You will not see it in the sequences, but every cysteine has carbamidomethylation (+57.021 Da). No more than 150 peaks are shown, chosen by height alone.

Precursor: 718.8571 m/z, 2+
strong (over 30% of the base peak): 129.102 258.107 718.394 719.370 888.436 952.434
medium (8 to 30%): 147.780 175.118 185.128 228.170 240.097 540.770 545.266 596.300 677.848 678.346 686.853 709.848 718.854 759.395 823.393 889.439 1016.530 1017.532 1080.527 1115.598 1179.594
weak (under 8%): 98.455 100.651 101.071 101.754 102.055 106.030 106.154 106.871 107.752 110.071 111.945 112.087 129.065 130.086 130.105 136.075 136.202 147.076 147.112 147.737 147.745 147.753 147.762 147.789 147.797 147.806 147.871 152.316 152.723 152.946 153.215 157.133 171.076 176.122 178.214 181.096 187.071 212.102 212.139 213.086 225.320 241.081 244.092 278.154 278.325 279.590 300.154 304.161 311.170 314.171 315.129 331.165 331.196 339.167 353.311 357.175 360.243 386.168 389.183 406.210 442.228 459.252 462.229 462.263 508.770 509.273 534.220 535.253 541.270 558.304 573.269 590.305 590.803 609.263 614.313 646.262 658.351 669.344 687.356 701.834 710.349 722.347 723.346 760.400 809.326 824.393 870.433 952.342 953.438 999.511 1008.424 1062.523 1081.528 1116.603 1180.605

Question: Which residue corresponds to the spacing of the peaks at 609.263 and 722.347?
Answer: The gap amounts to 113.084; the matching residue is leucine or isoleucine (L/I) at residue mass 113.084.

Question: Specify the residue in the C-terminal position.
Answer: Arginine, written R.

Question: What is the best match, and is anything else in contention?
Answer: EQVKETLM(ox)ASER - 99%

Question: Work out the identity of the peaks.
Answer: 101.071 is Q immonium, 102.055 is a1, 112.087 is R-NH3 immonium, 175.118 is y1, 176.122 is y1 isotope, 240.097 is b2-H2O, 241.081 is b2-NH3, 258.107 is b2, 304.161 is y2, 339.167 is b3-H2O, 357.175 is b3, 406.210 is b7-NH3^2+, 462.229 is y4, 508.770 is y9-CH4SO^2+, 509.273 is y9-CH4SO^2+ isotope, 540.770 is y9^2+, 541.270 is y9^2+ isotope, 545.266 is y5-CH4SO, 558.304 is y10-CH4SO^2+, 590.305 is y10^2+, 590.803 is y10^2+ isotope, 596.300 is b5-H2O, 609.263 is y5, 614.313 is b5, 658.351 is y6-CH4SO, 686.853 is precursor-CH4SO^2+, 687.356 is precursor-CH4SO^2+ isotope, 709.848 is precursor-H2O^2+, 710.349 is precursor-H2O^2+ isotope, 718.854 is precursor^2+, 722.347 is y6, 723.346 is y6 isotope, 759.395 is y7-CH4SO, 760.400 is y7-CH4SO isotope, 823.393 is y7, 824.393 is y7 isotope, 888.436 is y8-CH4SO, 889.439 is y8-CH4SO isotope, 952.434 is y8, 953.438 is y8 isotope, 1016.530 is y9-CH4SO, 1017.532 is y9-CH4SO isotope, 1062.523 is y9-H2O, 1080.527 is y9, 1081.528 is y9 isotope, 1115.598 is y10-CH4SO, 1116.603 is y10-CH4SO isotope, 1179.594 is y10, 1180.605 is y10 isotope

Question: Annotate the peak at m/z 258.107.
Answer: The peak at m/z 258.107 is assigned to b2, which represents the first 2 residues (EQ), charge 1+.

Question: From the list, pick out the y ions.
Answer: y1, y2, y4, y5, y6, y7, y8, y9 and y10.

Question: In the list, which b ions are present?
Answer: b2, b3 and b5.